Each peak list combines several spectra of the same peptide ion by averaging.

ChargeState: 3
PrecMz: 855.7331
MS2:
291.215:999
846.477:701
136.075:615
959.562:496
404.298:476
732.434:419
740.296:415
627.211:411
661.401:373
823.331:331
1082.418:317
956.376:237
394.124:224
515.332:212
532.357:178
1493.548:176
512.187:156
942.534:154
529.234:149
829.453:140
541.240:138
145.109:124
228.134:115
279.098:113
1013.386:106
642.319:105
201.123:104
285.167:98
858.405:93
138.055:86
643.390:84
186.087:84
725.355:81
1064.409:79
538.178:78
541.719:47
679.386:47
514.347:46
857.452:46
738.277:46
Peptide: (itraq4)-S(ph)AEDLTDGSYDDILNAEQLK(itraq4), probability 0.99
Formula: C100[13C]6H170N25[15N]2O44P; Backbone bonds with an ion: 13 of 19; Source protein: Armadillo repeat-containing protein 10 (Armc10, Q9D0L7)
Assigned peaks:
291.215,y1+
846.477,y6+
136.075,Imm-Y
959.562,y7+
404.298,y2+
732.434,y5+
740.296,b5+
627.211,b4+
661.401,y4+
823.331,b6-H2O+
1082.418,b9-H2O+
956.376,b7+
394.124,int YDD
515.332,y3-NH3+
532.357,y3+
1493.548,b12+
512.187,b3+
942.534,y7-NH3+
529.234,b4-H3PO4+
829.453,y6-NH3+
145.109,cleaved tag
228.134,int LN
279.098,int YD
1013.386,b8+
642.319,b5-H3PO4+
285.167,b2-H3PO4+
858.405,b7-H3PO4+
643.390,y4-H2O+
186.087,int NA
514.347,y3-H2O+

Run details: Sample origin: Mus musculus. Precursor fragmentation: HCD.